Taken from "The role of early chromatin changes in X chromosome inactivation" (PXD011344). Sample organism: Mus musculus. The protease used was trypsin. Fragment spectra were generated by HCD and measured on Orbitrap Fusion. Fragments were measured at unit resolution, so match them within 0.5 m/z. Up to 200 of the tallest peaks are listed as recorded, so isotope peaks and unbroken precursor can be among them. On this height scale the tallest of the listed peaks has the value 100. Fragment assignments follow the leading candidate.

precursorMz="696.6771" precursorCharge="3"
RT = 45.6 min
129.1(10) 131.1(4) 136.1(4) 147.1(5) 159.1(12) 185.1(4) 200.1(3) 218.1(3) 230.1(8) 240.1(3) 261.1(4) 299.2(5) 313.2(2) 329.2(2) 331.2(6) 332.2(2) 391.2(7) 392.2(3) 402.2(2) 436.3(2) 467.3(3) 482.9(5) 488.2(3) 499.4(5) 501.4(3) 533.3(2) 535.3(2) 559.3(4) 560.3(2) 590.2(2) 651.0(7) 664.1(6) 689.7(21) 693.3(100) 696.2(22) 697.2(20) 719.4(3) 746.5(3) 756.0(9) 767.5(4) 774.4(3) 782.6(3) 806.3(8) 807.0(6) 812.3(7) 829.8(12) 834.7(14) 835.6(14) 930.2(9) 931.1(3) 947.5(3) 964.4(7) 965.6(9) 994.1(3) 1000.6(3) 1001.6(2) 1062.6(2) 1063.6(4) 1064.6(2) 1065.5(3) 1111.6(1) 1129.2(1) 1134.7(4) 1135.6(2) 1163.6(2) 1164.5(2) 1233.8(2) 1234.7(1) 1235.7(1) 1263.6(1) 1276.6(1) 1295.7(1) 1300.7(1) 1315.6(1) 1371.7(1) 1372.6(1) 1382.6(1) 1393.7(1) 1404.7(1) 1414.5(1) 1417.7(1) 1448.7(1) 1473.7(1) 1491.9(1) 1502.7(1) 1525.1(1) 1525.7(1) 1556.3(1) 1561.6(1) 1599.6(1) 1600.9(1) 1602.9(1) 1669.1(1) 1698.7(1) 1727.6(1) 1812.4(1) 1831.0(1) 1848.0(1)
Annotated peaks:
| m/z | ion |
|---|---|
| 147.1 | y1 +K |
| 261.1 | y2 +N |
| 488.2 | y4 +NI |
| 559.3 | y5 +A |
| 835.6 | y7 +YL |
| 1063.6 | y9 +DI |
| 1134.7 | y10 +A |
| 1233.8 | y11 +V |
| 834.7 | y16++ |
| 930.2 | y18++ +SC |
| 965.6 | y19++ +A |
| 994.1 | y20++ +G |
| 159.1 | b2 +TG |
| 230.1 | b3 +A |
| 129.1 | y1-H2O |
| 299.2 | b4-H2O |
| 402.2 | b5-H2O |
| 499.4 | b6-H2O |
| 136.1 | immonium Y |
| 1064.6 | y9 13C |
| 1135.6 | y10 13C |
| 1234.7 | y11 13C |
Candidate: TGASCPSGGHVADIYLANINK
Chance of being right: 99%
Monoisotopic mass: 2087.0106 Da
Explained intensity: 27%
Bond coverage: 12 of 20
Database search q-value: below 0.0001
Stretches of unproven order: S4-C5, P6-H10, D13-I14, Y15-L16, N18-I19